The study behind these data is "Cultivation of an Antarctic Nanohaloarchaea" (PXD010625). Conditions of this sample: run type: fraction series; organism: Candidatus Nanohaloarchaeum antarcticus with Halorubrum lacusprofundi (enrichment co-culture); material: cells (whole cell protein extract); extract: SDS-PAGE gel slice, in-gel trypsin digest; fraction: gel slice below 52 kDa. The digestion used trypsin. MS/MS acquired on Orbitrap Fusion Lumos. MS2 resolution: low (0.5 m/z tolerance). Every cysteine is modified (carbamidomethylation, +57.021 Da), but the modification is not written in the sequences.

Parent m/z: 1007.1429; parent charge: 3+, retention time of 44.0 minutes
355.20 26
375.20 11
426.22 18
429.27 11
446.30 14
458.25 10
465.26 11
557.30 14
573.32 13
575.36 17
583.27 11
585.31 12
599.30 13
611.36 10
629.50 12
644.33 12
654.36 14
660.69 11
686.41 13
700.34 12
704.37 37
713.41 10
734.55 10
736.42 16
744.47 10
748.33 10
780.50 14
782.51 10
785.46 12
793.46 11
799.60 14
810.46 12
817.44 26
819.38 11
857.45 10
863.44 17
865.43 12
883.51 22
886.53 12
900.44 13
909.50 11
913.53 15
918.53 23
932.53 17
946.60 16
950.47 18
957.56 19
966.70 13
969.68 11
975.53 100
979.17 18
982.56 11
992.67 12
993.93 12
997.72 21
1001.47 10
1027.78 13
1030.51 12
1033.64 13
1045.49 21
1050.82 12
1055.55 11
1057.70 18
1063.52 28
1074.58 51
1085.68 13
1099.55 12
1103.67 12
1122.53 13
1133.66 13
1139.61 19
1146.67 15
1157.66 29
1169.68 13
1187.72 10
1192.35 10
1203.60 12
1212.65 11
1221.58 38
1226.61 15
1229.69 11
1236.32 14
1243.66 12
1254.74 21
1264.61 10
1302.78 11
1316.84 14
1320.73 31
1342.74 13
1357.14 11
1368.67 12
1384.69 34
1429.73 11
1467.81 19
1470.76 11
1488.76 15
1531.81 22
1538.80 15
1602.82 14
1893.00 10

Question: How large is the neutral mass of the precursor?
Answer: Subtract 1.00728 from the m/z and multiply the result by 3: 3018.407 Da.

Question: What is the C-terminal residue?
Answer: Residue: lysine (K).

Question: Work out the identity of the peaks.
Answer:
375.20  y3
446.30  y4
575.36  y5
704.37  y6
817.44  y7
918.53  y8
975.53  y9
1074.58  y10
1221.58  y11
611.36  y11^2
1384.69  y12
1531.81  y13
1602.82  y14
979.17  y17^2
1368.67  y24^2
585.31  b6
748.33  b7
863.44  b8
950.47  b9
1063.52  b10
1488.76  b14
429.27  y4-NH3
957.56  y9-H2O
1203.60  y11-H2O
1045.49  b10-H2O
700.34  b13-H2O^2
557.30  y5-H2O or a6
1001.47  parent-H2O^3

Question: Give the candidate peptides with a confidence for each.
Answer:
#1 GILDGEYDSLPEQAFYM(ox)VGTIEEAVEK, probability 0.99

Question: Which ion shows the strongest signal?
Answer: It is y9 at m/z 975.53: the last 9 residues (GTIEEAVEK), charge 1+.

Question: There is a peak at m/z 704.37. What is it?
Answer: m/z 704.37 corresponds to y6, i.e. the last 6 residues (EEAVEK), charge 1+.

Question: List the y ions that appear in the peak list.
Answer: y3, y4, y5, y6, y7, y8, y9, y10, y11, y12, y13, y14, y17 and y24.